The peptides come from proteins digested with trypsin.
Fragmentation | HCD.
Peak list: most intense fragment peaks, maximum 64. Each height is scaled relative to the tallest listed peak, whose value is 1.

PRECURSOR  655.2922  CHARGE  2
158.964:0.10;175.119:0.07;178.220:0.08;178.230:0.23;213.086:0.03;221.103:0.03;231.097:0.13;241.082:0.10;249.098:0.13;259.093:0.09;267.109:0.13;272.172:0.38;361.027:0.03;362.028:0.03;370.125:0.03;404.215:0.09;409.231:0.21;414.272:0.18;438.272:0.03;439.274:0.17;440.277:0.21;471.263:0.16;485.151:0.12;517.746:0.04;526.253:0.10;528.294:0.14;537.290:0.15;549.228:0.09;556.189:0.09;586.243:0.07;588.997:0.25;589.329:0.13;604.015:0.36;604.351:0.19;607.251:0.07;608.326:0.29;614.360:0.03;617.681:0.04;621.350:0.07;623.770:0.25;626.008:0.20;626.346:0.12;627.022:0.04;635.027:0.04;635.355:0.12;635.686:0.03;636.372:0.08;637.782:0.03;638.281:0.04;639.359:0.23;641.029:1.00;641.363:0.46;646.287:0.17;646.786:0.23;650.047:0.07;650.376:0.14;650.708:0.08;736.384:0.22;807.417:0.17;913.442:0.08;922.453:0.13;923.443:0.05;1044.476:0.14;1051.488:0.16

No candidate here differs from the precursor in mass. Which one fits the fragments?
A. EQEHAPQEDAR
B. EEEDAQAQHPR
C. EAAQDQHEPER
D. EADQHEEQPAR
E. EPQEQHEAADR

B
The matched b and y ions number 2 for A, 12 for B, 1 for C, 2 for D and 1 for E.

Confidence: 99%
Peak annotations:
* 175.119 = y1
* 231.097 = a2
* 241.082 = b2-H2O
* 259.093 = b2
* 272.172 = y2
* 370.125 = b3-H2O
* 404.215 = y7(2+)
* 409.231 = y3
* 485.151 = b4-H2O
* 526.253 = y9(2+)
* 537.290 = y4
* 556.189 = b5-H2O
* 608.326 = y5
* 646.287 = parent-H2O(2+)
* 646.786 = parent-NH3(2+)
* 736.384 = y6
* 807.417 = y7
* 922.453 = y8
* 1051.488 = y9